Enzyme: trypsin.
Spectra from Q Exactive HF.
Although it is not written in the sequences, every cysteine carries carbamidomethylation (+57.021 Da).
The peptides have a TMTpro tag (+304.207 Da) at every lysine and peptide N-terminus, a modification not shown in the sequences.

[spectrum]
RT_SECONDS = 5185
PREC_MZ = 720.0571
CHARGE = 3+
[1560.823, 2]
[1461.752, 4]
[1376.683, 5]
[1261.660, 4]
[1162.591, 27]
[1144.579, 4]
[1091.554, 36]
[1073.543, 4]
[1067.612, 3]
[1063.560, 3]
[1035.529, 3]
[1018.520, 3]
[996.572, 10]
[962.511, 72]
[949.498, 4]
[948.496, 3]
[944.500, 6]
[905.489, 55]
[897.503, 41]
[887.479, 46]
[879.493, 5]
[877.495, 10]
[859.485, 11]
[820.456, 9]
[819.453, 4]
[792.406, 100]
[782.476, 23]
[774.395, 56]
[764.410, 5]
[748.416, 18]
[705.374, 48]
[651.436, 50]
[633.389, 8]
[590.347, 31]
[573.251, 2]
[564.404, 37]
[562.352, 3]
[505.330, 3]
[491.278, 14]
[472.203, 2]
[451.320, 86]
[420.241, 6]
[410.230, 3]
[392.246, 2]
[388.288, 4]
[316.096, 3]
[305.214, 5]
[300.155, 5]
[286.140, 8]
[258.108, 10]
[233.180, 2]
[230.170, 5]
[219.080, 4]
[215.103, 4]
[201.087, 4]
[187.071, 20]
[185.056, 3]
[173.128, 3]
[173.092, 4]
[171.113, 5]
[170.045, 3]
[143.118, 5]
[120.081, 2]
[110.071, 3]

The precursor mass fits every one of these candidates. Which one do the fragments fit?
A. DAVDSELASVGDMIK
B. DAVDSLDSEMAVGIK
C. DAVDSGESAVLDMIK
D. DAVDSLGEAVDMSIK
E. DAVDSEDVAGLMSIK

Option D: DAVDSLGEAVDMSIK.

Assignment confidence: very high, 99%
Peak labels: {"y1": 451.320, "y2": 564.404, "y3": 651.436, "y4": 782.476, "y5": 897.503, "y6": 996.572, "y7": 1067.612, "b1": 420.241, "b2": 491.278, "b3": 590.347, "b4": 705.374, "b5": 792.406, "b6": 905.489, "b7": 962.511, "b8": 1091.554, "b9": 1162.591, "b10": 1261.660, "b11": 1376.683, "y5-18": 879.493, "b5-18": 774.395, "b6-18": 887.479, "b7-18": 944.500, "b8-18": 1073.543, "b9-18": 1144.579, "a1": 392.246, "a3": 562.352, "a5": 764.410, "a6": 877.495, "a8": 1063.560, "int(AV-28)": 143.118, "int(AV)": 171.113, "int(EA-28)": 173.092, "int(GE)": 187.071, "int(EA)": 201.087, "int(VD)": 215.103, "int(MS)": 219.080, "int(GEA)": 258.108, "int(AVD)": 286.140, "int(LGE)": 300.155, "tag ion": 305.214}